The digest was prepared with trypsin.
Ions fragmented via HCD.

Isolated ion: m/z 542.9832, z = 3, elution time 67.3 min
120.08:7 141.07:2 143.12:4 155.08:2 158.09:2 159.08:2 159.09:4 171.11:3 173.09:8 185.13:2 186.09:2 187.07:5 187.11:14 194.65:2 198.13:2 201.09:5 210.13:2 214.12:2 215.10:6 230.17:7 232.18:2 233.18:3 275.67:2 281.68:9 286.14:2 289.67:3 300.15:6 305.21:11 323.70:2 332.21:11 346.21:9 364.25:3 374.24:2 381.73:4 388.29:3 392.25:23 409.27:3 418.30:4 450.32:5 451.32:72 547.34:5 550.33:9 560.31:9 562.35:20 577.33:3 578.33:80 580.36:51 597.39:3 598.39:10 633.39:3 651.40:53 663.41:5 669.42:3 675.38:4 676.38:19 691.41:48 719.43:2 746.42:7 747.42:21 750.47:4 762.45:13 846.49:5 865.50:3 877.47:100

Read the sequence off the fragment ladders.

Precursor (3+) at m/z 542.9832: neutral mass 1625.928 Da.

In the y series, reading runs from the C-terminus and begins at water plus a proton (19.018):
y1 451.32: +432.30 = K(+304.21)
y2 580.36: +129.04 = E
y3 651.40: +71.04 = A
y4 750.47: +99.07 = V
y5 865.50: +115.03 = D
Spacing between the final y ion and MH+: 761.44 = a gap of unknown composition

b ladder (N-terminus first), start = proton (1.007):
b1 392.25: +391.24 = S with the terminal +304.21
b2 578.33: +186.08 = W
b3 691.41: +113.08 = L/I
b4 762.45: +71.04 = A
b5 877.47: +115.02 = D

[TMTpro]-SWLADVAEK[TMTpro] is the matched peptide, and its calculated mass is 1625.927 Da. Caveat: nothing in these steps tells L from I.

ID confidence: 99%
Assignments: 143.12: internal-VA-CO | 159.08: internal-AD-CO | 159.09: imm(W) | 171.11: internal-VA | 173.09: internal-AE-CO | 185.13: internal-LA | 187.07: internal-AD | 187.11: internal-DV-CO | 201.09: internal-AE | 215.10: internal-DV | 281.68: y2-H2O^2 | 286.14: internal-ADV | 300.15: internal-LAD | 305.21: intact tag | 364.25: a1 | 392.25: b1 | 451.32: y1 | 550.33: a2 | 560.31: b2-H2O | 562.35: y2-H2O | 578.33: b2 | 580.36: y2 | 633.39: y3-H2O | 651.40: y3 | 663.41: a3 | 691.41: b3 | 750.47: y4 | 762.45: b4 | 865.50: y5 | 877.47: b5